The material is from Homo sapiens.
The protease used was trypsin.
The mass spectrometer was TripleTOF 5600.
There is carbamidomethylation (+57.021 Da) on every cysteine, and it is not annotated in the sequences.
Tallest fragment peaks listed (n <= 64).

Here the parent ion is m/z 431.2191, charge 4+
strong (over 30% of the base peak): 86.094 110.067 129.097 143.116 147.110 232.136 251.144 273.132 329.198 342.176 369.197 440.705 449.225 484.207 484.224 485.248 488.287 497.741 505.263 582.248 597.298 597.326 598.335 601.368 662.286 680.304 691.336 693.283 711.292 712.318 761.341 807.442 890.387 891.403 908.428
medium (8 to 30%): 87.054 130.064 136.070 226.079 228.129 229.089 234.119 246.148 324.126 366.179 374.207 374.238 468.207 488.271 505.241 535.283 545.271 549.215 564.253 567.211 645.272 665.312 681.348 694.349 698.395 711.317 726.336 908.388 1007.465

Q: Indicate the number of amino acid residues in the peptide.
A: Residues: 15.

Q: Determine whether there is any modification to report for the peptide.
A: No, there is none to report.

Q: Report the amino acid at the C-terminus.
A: Lysine, K.

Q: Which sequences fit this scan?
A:
1. ENDAHLVEVNLNNIK (prob. 90%)

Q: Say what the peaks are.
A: immonium L/I = 86.094, immonium N = 87.054, y1 = 147.110, b2-H2O = 226.079, int NLN = 342.176, y3 = 374.238, y4 = 488.287, b5-H2O = 549.215, b5 = 567.211, y5 = 601.368, b6-H2O = 662.286, b6 = 680.304, y6-NH3 = 698.395, b8-H2O = 890.387, b8 = 908.428, b9 = 1007.465

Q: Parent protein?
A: Tropomodulin-3 (TMOD3, Q9NYL9), residues 195 to 209.

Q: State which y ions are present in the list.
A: y1, y3, y4 and y5.